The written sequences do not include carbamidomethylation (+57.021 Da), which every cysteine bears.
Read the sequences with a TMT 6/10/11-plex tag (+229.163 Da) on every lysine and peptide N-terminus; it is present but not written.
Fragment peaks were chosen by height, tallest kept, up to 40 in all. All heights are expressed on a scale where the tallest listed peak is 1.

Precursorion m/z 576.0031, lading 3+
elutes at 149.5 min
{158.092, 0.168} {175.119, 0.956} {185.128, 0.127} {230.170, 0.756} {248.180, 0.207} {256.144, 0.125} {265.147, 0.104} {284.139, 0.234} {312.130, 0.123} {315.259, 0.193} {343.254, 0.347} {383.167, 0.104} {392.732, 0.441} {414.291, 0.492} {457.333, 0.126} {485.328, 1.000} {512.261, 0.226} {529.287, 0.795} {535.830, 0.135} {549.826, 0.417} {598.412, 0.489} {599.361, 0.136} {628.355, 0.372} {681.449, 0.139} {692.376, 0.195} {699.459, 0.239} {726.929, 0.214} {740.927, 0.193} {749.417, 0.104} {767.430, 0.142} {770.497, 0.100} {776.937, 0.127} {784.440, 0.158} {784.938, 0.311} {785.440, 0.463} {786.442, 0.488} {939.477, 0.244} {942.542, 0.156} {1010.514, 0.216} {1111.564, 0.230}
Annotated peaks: 158.092 (y1-NH3) | 175.119 (y1) | 185.128 (internal-AL) | 230.170 (tag ion) | 256.144 (internal-PW-CO) | 265.147 (y4^2+) | 284.139 (internal-PW) | 315.259 (a1) | 343.254 (b1) | 392.732 (y6^2+) | 414.291 (b2) | 457.333 (a3) | 485.328 (b3) | 512.261 (y4-NH3) | 529.287 (y4) | 549.826 (b9^2+) | 598.412 (b4) | 599.361 (b10^2+) | 628.355 (y5) | 681.449 (b5-H2O) | 692.376 (y13^2+) | 699.459 (b5) | 740.927 (b12^2+) | 767.430 (y6-NH3) | 770.497 (b6) | 939.477 (y8-NH3) | 942.542 (b8) | 1010.514 (y9-NH3) | 1111.564 (y10-NH3)
Candidates:
  LAALTAGDRVPWAR [0.99]
Formula: C75[13C]4H129N22[15N]O20
Calculated monoisotopic mass: 1724.9889 Da
Mass error: -0.8 ppm
Matched intensity: 79%
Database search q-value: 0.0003
Protein's organism: Homo sapiens
Measured neutral mass: 1724.987 Da
Order not shown by the fragments: G7-D8, P11-W12

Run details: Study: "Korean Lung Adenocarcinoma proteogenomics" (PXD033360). Sampled organism(s): Homo sapiens. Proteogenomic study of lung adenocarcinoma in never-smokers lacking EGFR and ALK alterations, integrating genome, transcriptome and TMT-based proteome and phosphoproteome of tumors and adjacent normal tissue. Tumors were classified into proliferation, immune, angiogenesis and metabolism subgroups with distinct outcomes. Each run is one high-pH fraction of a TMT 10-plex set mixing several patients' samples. Experimental condition: material: lung tissue; clinical group: never-smoker lung adenocarcinoma without EGFR or ALK alteration; extract: tryptic peptides, high-pH reversed-phase fraction, global proteome; fraction: 23. The protein sample was treated with trypsin for digestion. Tandem mass spectra were obtained on Q Exactive by means of HCD fragmentation.